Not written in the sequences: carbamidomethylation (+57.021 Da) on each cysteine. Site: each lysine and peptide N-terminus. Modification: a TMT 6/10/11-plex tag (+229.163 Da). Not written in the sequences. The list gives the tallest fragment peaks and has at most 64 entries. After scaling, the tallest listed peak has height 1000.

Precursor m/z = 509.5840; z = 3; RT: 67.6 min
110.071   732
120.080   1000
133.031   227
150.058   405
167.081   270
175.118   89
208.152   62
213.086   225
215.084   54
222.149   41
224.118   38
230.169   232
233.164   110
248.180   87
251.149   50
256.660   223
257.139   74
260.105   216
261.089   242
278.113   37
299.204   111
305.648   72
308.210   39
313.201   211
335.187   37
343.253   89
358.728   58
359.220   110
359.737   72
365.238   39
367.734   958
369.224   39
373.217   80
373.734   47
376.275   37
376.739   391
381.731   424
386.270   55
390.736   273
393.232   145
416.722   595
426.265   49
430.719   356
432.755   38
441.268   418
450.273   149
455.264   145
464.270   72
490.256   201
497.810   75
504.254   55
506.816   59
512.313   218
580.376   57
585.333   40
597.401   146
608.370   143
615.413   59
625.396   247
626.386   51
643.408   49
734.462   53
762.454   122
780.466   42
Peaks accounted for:
imm(H): 110.071
imm(F): 120.080
y1: 150.058
b2++: 222.149
cleaved tag: 230.169
int. LH: 251.149
b3-H3PO4++: 256.660
y2-H2O: 260.105
y2-NH3: 261.089
y2: 278.113
b3++: 305.648
b4-H3PO4++: 313.201
b5-H3PO4++: 381.731
b1: 386.270
b2-NH3: 426.265
b5++: 430.719
b6-H3PO4++: 455.264
b6++: 504.254
b3-H3PO4: 512.313
b4-H3PO4: 625.396
b5-H3PO4: 762.454
Candidate peptides: {"RGS(+79.97)LHFIEQM": "99%"}
Mods: phosphorylation on S3; Matched intensity: 46%; Bond coverage: 7 of 9; From protein: Adhesion G-protein coupled receptor G2 (ADGRG2, Q8IZP9); Species: Homo sapiens; Measured neutral mass: 1525.730 Da; Order taken from the database: L4-H5, I7-E8

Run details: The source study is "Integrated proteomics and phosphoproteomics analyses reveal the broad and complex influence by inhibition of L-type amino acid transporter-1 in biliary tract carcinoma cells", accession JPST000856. Species of origin: Homo sapiens. Recorded for this sample: strain: KKU-100; material: biliary tract cancer cells; extract: IMAC phosphopeptide enrichment. Digested with trypsin. Instrument: Q Exactive.